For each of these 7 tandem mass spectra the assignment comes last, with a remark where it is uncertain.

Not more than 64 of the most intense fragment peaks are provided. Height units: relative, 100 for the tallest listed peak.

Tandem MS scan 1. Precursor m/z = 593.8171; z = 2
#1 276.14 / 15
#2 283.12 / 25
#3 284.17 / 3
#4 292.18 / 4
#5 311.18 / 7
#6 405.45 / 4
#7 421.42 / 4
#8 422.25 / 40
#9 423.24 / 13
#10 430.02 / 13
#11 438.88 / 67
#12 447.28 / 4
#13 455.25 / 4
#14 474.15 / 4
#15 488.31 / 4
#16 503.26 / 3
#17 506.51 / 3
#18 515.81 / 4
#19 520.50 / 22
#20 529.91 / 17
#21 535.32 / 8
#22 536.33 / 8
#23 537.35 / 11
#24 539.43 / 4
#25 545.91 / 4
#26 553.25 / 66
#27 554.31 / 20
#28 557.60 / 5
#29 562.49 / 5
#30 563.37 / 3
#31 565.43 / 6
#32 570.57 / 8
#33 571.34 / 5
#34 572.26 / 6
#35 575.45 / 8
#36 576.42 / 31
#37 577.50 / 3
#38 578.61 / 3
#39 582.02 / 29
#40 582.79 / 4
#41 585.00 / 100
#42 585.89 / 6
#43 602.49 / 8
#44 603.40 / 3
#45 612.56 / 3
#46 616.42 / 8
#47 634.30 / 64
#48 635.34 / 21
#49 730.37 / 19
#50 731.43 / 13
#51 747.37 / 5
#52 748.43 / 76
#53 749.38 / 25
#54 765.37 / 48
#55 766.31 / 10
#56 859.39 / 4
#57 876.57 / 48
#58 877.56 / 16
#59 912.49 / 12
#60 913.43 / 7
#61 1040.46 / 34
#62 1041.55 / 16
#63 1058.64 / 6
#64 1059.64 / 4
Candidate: FYKNPDFKK, confident, 99%
Precursor mass error: +1.2 ppm
Matched intensity: 75%
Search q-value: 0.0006
Peak labels:
- parent-H2O²⁺, 585.00
- y6, 748.43
- y7²⁺, 438.88
- b4, 553.25
- y5, 634.30
- y7, 876.57
- b6, 765.37
- y3, 422.25
- b8, 1040.46
- a2, 283.12
- y6 iso1, 749.38
- y8²⁺, 520.50
- y5 iso1, 635.34
- b4 iso1, 554.31
- y6-H2O, 730.37
- y7 iso1, 877.56
- b8 iso1, 1041.55
- y3 iso1, 423.24
- b7, 912.49
- y4, 537.35
- b6 iso1, 766.31
- b4-H2O, 535.32
- y5-H2O, 616.42
- b7 iso1, 913.43
- b2, 311.18
- b6-H2O, 747.37
- y7-NH3, 859.39

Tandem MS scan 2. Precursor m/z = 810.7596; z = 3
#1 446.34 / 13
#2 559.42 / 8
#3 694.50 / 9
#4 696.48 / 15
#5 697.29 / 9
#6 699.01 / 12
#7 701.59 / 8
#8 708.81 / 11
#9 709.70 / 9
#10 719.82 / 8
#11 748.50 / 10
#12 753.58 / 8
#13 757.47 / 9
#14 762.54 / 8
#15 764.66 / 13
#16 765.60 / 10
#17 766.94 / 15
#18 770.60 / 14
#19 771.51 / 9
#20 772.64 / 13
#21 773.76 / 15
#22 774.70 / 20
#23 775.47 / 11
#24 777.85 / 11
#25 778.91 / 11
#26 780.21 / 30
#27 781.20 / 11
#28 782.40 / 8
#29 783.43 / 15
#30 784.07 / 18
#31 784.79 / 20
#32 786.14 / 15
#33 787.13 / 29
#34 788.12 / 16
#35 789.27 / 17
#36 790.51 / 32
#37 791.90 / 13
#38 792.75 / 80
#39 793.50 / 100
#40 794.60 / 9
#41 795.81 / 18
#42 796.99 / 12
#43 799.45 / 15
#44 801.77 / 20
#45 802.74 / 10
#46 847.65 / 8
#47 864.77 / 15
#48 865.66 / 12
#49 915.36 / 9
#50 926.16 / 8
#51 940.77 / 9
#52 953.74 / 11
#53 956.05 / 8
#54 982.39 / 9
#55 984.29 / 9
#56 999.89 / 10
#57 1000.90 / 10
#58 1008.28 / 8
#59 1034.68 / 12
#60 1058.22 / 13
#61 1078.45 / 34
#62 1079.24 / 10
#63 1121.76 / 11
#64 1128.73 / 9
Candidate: AVNFGIVYGISDYGLSQSLGITR, probable, 90%
Precursor mass error: -0.9 ppm
Matched intensity: 18%
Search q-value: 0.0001
Peak labels:
- b21²⁺, 1078.45
- y7, 774.70
- y15²⁺, 784.07
- b8, 864.77
- y4, 446.34
- b10, 1034.68
- y13²⁺, 699.01
- b11, 1121.76
- b22²⁺, 1128.73
- y17²⁺, 915.36
- y5, 559.42
- b7, 701.59
- b8-NH3, 847.65

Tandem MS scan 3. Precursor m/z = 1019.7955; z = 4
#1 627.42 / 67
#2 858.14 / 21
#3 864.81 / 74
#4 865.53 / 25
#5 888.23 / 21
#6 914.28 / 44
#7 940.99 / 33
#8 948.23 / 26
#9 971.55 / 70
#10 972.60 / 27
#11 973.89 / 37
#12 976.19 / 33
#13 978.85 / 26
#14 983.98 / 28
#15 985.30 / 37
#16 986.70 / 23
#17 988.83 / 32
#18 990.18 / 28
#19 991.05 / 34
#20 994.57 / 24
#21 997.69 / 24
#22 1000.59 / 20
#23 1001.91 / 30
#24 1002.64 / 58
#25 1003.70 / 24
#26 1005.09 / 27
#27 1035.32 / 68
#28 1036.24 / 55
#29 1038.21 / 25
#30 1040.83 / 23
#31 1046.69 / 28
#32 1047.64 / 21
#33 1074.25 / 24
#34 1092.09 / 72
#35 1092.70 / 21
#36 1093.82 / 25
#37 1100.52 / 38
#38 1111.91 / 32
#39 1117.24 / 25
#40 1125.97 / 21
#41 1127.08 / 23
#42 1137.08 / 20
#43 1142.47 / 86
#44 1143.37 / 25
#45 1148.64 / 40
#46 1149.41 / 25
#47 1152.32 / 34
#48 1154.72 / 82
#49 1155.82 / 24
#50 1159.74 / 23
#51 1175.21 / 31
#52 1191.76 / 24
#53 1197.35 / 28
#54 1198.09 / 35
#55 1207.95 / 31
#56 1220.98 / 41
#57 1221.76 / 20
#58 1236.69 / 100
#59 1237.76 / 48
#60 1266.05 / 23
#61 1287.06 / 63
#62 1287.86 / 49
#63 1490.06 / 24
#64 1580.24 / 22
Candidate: STDLAKELIKYNQTGMTLNQVAQIQAGLQYKPQVQR, possible, 50% or STDLAKELIKYNQTGMTLNQVAQLQAGLQYKPQVQR, possible, 50%
Peak labels for the first candidate:
- y20²⁺, 1142.47
- y30³⁺, 1154.72
- y15²⁺, 864.81
- y19²⁺, 1092.09
- b9, 971.55
- y18²⁺, 1035.32
- y5, 627.42
- y23²⁺, 1287.06
- y16²⁺, 914.28
- y32³⁺, 1220.98
- b21²⁺, 1175.21
- y21²⁺, 1207.95
- y8, 1046.69
- y31³⁺, 1197.35
- b9 iso1, 972.60
- b17²⁺, 948.23
- y9, 1159.74
- b29²⁺, 1580.24
- y8 iso1, 1047.64
- b20²⁺, 1125.97

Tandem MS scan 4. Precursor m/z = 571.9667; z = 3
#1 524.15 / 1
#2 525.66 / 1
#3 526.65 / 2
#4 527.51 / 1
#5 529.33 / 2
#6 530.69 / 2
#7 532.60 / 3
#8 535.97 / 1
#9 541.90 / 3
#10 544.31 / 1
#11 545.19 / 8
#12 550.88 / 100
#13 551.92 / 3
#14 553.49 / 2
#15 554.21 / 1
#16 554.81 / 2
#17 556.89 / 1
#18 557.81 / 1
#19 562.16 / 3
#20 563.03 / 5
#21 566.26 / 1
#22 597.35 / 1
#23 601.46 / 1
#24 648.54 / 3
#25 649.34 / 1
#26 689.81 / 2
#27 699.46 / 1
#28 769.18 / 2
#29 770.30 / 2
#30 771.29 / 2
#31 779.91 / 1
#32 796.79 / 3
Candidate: RM(ox)DRFTQYAIVAAR, probable, 90%
Precursor mass error: +0.1 ppm
Matched intensity: 2%
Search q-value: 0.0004
Peak labels:
- y11²⁺, 648.54

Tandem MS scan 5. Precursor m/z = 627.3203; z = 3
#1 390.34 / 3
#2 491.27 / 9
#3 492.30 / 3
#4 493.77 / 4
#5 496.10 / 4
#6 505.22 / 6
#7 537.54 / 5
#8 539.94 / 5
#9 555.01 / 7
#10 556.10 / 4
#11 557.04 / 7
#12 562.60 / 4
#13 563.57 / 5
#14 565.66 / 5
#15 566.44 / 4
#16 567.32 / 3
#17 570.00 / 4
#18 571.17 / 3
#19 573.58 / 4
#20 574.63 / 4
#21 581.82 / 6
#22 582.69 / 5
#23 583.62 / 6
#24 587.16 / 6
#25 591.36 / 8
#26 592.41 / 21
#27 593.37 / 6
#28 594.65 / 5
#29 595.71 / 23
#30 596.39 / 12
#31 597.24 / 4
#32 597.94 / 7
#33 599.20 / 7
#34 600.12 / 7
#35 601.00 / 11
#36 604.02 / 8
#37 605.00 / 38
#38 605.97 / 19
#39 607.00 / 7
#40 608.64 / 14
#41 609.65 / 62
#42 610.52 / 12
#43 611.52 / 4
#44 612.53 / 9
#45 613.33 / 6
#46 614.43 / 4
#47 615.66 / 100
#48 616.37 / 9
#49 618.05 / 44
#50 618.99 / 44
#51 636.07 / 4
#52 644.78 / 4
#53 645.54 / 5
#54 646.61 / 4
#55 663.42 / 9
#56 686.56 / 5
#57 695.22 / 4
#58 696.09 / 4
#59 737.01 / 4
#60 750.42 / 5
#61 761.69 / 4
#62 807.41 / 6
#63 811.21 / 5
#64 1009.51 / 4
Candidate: LKVTGNASTNSGSATTTNR, confident, 98%
Precursor mass error: -0.2 ppm
Matched intensity: 21%
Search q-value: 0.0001
Peak labels:
- b13²⁺, 609.65
- y5, 592.41
- b6-NH3, 596.39
- y6, 663.42
- y4, 491.27
- y8, 807.41
- y5 iso1, 593.37
- y7, 750.42
- b6-NH3 iso1, 597.24
- y3, 390.34
- y4 iso1, 492.30

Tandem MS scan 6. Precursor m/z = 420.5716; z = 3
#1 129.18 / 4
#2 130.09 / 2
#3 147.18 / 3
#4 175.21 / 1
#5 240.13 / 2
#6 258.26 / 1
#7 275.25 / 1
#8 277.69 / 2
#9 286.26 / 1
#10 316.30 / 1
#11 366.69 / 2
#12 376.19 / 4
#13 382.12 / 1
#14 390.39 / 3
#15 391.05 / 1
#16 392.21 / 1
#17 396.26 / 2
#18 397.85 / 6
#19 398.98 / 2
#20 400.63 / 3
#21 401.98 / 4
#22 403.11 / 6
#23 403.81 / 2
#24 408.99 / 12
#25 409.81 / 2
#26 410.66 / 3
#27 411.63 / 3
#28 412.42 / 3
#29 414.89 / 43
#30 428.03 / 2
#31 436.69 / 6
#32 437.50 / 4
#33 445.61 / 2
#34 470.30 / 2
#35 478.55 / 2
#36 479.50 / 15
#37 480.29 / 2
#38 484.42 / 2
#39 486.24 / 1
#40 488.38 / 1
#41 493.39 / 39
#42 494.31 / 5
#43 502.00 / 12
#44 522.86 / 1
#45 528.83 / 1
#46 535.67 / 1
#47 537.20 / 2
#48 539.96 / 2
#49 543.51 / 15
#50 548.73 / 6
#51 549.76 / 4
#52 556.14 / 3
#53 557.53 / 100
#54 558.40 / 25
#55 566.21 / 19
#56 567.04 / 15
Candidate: QRLRC(cam)ASIQK, confident, 99%
Precursor mass error: +0.1 ppm
Matched intensity: 55%
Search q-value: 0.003
Peak labels:
- b9²⁺, 557.53
- parent-H2O³⁺, 414.89
- b8²⁺, 493.39
- y9²⁺, 566.21
- y8-H2O²⁺, 479.50
- b7²⁺, 436.69
- y1, 147.18

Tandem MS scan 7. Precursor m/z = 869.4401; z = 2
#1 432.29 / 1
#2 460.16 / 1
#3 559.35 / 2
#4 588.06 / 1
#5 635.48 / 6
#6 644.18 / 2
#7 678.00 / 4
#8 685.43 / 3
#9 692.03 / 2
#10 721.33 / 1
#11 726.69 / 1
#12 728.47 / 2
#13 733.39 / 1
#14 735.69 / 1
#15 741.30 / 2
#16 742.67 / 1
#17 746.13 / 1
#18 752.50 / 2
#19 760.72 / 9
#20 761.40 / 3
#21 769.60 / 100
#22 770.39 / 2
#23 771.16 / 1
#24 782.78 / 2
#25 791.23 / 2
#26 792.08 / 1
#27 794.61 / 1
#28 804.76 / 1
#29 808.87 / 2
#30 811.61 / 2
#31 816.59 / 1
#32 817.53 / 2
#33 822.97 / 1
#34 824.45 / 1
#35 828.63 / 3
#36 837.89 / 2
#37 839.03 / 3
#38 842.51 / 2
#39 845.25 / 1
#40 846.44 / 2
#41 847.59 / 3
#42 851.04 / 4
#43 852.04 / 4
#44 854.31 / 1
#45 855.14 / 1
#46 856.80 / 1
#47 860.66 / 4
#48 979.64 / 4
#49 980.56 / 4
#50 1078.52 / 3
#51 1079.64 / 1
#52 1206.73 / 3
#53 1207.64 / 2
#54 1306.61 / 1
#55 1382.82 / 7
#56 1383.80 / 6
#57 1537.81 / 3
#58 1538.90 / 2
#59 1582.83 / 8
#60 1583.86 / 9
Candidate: TVPAYQVNNYRYIH, confident, 99%
Precursor mass error: +1.3 ppm
Matched intensity: 61%
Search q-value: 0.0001
Peak labels:
- y12²⁺, 769.60
- b13 iso1, 1583.86
- y12-H2O²⁺ or y12-NH3²⁺, 760.72
- b13, 1582.83
- y7, 979.64
- parent-H2O²⁺, 860.66
- y9, 1206.73
- y10²⁺, 685.43
- y12, 1537.81
- y6-H2O, 847.59
- y8, 1078.52
- y12 iso1, 1538.90
- y9 iso1, 1207.64
- y8 iso1, 1079.64

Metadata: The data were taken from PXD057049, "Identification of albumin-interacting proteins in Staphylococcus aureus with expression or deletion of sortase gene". The origin of the sample is Staphylococcus aureus. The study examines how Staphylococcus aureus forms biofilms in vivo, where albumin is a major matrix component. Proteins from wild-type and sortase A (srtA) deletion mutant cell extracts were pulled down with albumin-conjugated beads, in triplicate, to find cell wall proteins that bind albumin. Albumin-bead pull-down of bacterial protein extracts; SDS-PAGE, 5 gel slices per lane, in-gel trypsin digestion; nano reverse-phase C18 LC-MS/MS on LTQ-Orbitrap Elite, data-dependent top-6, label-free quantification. Conditions of this sample: genotype: wild type; treatment: albumin bait; extract: albumin pull-down. Proteins were proteolysed with trypsin. The fragmentation method was CID, and the measurements were made on LTQ Orbitrap Elite. MS2 resolution: low (0.5 m/z tolerance).